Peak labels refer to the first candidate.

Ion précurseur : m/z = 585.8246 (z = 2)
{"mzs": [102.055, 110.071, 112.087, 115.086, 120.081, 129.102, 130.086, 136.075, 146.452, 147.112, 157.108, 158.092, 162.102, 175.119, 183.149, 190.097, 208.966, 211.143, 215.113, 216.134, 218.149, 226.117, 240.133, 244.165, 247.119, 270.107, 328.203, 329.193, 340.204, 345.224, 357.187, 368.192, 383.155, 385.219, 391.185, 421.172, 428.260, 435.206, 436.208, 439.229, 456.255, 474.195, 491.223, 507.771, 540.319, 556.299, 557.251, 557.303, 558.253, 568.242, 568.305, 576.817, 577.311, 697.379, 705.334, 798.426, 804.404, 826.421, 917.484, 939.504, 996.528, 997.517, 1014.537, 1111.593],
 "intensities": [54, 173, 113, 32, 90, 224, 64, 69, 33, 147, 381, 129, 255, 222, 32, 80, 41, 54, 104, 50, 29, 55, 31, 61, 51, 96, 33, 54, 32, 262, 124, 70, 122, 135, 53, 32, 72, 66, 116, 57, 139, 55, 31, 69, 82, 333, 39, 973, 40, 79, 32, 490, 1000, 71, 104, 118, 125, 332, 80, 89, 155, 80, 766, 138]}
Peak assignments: 102.055: imm E; 112.087: imm R-NH3; 157.108: y1-H2O; 158.092: y1-NH3; 175.119: y1; 183.149: int. PI-CO; 211.143: int. PI; 215.113: y2-NH3; 345.224: y3; 456.255: y4-H2O; 507.771: y9^2; 576.817: prec-H2O^2; 577.311: prec-NH3^2; 697.379: b6; 705.334: y6; 798.426: a7; 804.404: y7; 826.421: b7; 917.484: y8; 939.504: b8; 996.528: b9; 997.517: y9-NH3; 1014.537: y9
First choice: RPIVAC[Carbamidomethyl]ELGR (prob. 0.99)
Theoretical neutral mass: 1169.6339 Da
Backbone bonds with an ion: 8 of 9
Species: Homo sapiens
Measured neutral mass: 1169.635 Da
Order taken from the database: A5-C6

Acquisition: Origin (species): Homo sapiens. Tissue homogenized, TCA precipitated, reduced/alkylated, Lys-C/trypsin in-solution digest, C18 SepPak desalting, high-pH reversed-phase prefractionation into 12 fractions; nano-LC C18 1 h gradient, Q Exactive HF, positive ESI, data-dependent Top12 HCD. Sample conditions: material: right atrium biopsy; clinical group: mitral valve regurgitation; fraction: 8. The proteins had been digested by trypsin. Frag. method: HCD.